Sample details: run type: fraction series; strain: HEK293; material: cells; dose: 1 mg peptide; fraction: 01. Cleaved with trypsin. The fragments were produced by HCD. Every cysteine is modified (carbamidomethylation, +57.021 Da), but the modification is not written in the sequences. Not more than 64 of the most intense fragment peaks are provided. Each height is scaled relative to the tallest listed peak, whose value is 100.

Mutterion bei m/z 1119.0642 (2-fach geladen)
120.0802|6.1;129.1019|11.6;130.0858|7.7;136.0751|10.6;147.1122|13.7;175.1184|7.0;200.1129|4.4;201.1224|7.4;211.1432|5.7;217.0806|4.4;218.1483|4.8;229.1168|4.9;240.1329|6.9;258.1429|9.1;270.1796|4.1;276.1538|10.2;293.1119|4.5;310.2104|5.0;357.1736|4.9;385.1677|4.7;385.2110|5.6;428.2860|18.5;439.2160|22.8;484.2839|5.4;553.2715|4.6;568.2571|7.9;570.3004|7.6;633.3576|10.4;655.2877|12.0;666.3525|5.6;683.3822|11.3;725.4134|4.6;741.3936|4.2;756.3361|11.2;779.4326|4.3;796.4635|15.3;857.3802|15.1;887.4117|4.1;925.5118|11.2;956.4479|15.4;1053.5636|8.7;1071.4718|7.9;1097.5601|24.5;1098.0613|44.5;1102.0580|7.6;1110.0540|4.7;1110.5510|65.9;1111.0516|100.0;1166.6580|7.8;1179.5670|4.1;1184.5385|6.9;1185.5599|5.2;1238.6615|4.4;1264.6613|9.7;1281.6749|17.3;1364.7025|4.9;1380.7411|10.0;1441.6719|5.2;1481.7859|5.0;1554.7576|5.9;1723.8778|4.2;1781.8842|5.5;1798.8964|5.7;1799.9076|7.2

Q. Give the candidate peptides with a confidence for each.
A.
- (+43.01)-RIQEIIEQLDVTTSEYEK | firm

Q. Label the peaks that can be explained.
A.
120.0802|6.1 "n/a";129.1019|11.6 "y1-H2O";130.0858|7.7 "y1-NH3";136.0751|10.6 "immonium Y";147.1122|13.7 "y1";175.1184|7.0 "n/a";200.1129|4.4 "b1";201.1224|7.4 "int(VT)";211.1432|5.7 "n/a";217.0806|4.4 "int(SE)";218.1483|4.8 "n/a";229.1168|4.9 "int(LD)";240.1329|6.9 "n/a";258.1429|9.1 "y2-H2O";270.1796|4.1 "n/a";276.1538|10.2 "y2";293.1119|4.5 "int(EY)";310.2104|5.0 "n/a";357.1736|4.9 "int(QLD)";385.1677|4.7 "n/a";385.2110|5.6 "n/a";428.2860|18.5 "n/a";439.2160|22.8 "y3";484.2839|5.4 "n/a";553.2715|4.6 "b4-NH3";568.2571|7.9 "y4";570.3004|7.6 "b4";633.3576|10.4 "n/a";655.2877|12.0 "y5";666.3525|5.6 "b5-NH3";683.3822|11.3 "b5";725.4134|4.6 "n/a";741.3936|4.2 "b12++";756.3361|11.2 "y6";779.4326|4.3 "b6-NH3";796.4635|15.3 "b6";857.3802|15.1 "y7";887.4117|4.1 "n/a";925.5118|11.2 "b7";956.4479|15.4 "y8";1053.5636|8.7 "b8";1071.4718|7.9 "y9";1097.5601|24.5 "n/a";1098.0613|44.5 "n/a";1102.0580|7.6 "n/a";1110.0540|4.7 "precursor-H2O++";1110.5510|65.9 "precursor-NH3++";1111.0516|100.0 "precursor-NH3++ 13C";1166.6580|7.8 "b9";1179.5670|4.1 "n/a";1184.5385|6.9 "y10";1185.5599|5.2 "n/a";1238.6615|4.4 "n/a";1264.6613|9.7 "b10-NH3";1281.6749|17.3 "b10";1364.7025|4.9 "n/a";1380.7411|10.0 "b11";1441.6719|5.2 "y12";1481.7859|5.0 "b12";1554.7576|5.9 "y13";1723.8778|4.2 "n/a";1781.8842|5.5 "b15-NH3";1798.8964|5.7 "b15";1799.9076|7.2 "b15 13C"

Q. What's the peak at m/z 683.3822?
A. The identity of the m/z 683.3822 peak is b5: the first 5 residues (RIQEI), charge 1+.

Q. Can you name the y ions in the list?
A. y1, y2, y3, y4, y5, y6, y7, y8, y9, y10, y12 and y13.